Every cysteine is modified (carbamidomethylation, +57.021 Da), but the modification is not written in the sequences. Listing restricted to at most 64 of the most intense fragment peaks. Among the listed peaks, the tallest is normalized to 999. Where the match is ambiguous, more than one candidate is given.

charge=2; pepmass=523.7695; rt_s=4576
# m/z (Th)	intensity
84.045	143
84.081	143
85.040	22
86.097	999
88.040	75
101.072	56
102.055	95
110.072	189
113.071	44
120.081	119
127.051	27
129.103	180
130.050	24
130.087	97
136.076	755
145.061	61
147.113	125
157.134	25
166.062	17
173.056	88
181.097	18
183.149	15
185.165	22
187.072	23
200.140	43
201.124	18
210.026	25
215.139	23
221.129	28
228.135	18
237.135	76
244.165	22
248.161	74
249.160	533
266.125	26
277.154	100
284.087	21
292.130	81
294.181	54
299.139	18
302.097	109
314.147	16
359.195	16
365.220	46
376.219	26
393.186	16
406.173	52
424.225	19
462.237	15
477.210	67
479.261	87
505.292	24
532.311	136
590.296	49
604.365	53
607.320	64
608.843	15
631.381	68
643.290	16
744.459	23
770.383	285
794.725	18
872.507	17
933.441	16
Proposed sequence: IYYQNAFK (99%)
Modified residues: none
Calculated mass: 1045.5233 Da
Precursor error: +1.1 ppm
Matched intensity: 71%
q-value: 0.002
Order not fixed by the main ion series: none
Annotation:
m/z 84.045: immonium Q-NH3
m/z 84.081: immonium K-NH3
m/z 86.097: immonium L/I
m/z 101.072: immonium Q
m/z 120.081: immonium F
m/z 129.103: y1-H2O
m/z 130.087: y1-NH3
m/z 136.076: immonium Y
m/z 147.113: y1
m/z 249.160: a2
m/z 277.154: b2
m/z 292.130: YQ internal
m/z 294.181: y2
m/z 314.147: QNA internal
m/z 365.220: y3
m/z 406.173: YQN internal
m/z 462.237: y4-NH3
m/z 477.210: YQNA internal
m/z 479.261: y4
m/z 590.296: y5-NH3
m/z 607.320: y5
m/z 770.383: y6
m/z 933.441: y7

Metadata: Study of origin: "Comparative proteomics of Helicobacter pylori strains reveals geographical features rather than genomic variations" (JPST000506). Experimental condition: organism: Helicobacter pylori. Protease: trypsin.